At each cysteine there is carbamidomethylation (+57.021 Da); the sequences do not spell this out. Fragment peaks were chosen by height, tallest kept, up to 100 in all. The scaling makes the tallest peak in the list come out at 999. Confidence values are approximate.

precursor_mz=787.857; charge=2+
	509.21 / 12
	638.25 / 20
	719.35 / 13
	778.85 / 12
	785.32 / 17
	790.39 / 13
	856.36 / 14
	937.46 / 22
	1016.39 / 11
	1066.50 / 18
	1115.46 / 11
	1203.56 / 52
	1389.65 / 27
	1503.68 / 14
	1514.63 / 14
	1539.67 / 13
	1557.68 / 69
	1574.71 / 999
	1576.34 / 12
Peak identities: 719.35 [y6]; 790.39 [y7 +A]; 937.46 [y8 +F]; 1066.50 [y9 +E]; 1203.56 [y10 +H]; 1503.68 [y13 +NGE]; 509.21 [b5]; 638.25 [b6 +E]; 785.32 [b7 +F]; 856.36 [b8 +A]; 1016.39 [b9 +C]; 1115.46 [b10 +V]; 778.85 [prec-H2O(2+)]; 1574.71 [prec]
Plausible peptides:
1. ANGEHEFACVQGQK - 99%
PTMs: only the fixed ones | Formula: C65H99N21O23S | Share of listed intensity explained: 90% | Order not fixed by the main ion series: N2-E4, Q11-K14

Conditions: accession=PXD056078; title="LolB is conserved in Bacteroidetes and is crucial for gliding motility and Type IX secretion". Sample origin: Flavobacterium johnsoniae. Proteins were cut into peptides with trypsin. Analysis was carried out on timsTOF Pro.